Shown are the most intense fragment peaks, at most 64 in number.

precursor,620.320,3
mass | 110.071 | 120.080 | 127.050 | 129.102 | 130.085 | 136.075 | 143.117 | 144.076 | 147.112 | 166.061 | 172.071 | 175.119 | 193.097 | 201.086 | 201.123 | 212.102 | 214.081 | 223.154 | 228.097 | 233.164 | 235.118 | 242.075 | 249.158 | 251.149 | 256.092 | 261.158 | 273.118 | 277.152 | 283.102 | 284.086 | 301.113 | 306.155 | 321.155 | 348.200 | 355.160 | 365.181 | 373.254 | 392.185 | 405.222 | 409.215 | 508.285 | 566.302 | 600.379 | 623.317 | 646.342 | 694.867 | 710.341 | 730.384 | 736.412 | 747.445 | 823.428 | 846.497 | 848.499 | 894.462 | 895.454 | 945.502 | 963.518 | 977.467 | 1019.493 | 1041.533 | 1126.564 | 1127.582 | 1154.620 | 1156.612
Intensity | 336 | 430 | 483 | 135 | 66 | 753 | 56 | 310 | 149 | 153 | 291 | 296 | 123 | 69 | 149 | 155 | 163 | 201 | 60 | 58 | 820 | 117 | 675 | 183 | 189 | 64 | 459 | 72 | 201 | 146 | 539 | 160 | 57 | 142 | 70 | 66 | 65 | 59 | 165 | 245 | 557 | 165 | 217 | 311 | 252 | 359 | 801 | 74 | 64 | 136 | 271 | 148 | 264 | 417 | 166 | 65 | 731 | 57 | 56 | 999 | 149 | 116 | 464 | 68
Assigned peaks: {"175.119": "y1 +R", "409.215": "y3 +AY", "508.285": "y4 +V", "623.317": "y5 +D", "710.341": "y6 +S", "823.428": "y7 +I", "894.462": "y8 +A", "1041.533": "y9 +F", "1154.620": "y10 +I", "646.342": "y11++ +H", "694.867": "y12++ +P", "730.384": "y13++ +A", "172.071": "b1 +(+57.02)-N", "301.113": "b2 +E", "321.155": "y2-NH3", "283.102": "b2-H2O", "284.086": "b2-NH3", "1019.493": "b9-NH3", "566.302": "b10-H2O++", "144.076": "a1", "273.118": "a2", "201.123": "IS internal", "223.154": "HI-CO internal", "233.164": "IF-CO internal", "235.118": "PH internal", "251.149": "HI internal", "261.158": "IF internal", "306.155": "APH internal", "348.200": "PHI internal", "405.222": "VAPH internal", "110.071": "H immonium", "120.080": "F immonium", "136.075": "Y immonium"}
ID: (+57.02)-NEVAPHIFAISDVAYR
Conf.: 75%
Could also be: NE(+57.02)VAPHIFAISDVAYR - 10%
The fragments leave the site open.
Protein's organism: Dictyostelium discoideum; Measured neutral mass: 1857.938 Da

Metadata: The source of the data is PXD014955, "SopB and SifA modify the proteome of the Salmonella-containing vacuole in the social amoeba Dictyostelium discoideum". The study's record names Dictyostelium discoideum and Salmonella enterica subsp. enterica serovar Typhimurium str. 14028S. Recorded for this sample: fraction: gel slice 2. The peptides come from proteins digested with trypsin. The peptide ions were fragmented by HCD; the mass spectrometer was Q Exactive.